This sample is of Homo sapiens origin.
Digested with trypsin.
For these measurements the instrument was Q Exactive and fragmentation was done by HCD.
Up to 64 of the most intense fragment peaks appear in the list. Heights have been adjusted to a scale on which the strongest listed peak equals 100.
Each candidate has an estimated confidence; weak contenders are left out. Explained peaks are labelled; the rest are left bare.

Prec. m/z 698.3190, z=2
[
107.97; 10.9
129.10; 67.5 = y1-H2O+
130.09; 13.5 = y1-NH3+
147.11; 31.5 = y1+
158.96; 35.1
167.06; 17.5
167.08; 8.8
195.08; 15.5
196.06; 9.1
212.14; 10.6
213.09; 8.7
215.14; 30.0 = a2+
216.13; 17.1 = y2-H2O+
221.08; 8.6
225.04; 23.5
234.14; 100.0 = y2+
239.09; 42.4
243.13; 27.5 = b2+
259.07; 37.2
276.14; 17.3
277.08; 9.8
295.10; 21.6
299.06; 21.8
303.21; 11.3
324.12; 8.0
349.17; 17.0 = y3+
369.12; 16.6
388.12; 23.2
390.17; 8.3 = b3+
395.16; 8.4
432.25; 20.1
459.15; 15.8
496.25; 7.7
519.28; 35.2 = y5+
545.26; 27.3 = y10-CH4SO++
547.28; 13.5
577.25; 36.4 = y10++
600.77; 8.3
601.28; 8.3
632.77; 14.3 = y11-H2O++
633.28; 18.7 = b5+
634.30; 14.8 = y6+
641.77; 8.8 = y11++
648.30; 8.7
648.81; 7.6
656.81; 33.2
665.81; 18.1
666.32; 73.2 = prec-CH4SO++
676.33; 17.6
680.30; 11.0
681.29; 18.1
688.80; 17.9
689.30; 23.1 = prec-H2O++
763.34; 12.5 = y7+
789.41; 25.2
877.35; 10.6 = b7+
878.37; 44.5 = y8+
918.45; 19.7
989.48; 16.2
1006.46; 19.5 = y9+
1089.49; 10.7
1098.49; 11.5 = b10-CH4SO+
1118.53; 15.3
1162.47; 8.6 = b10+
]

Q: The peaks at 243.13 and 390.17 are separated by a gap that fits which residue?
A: A residue mass of 147.04, that of methionine (M) with oxidation, matches the observed gap of 147.04.

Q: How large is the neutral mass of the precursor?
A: 1394.623 Da, from (m/z − 1.00728) × 2.

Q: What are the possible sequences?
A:
1) LEM[+15.9949]KDEDGLDSK (confident, 99%)

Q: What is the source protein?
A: PHD finger protein 3 (PHF3, Q92576), residues 226 to 237.

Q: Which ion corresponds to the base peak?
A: At m/z 234.14: y2+, corresponding to the last 2 residues (SK), charge 1+.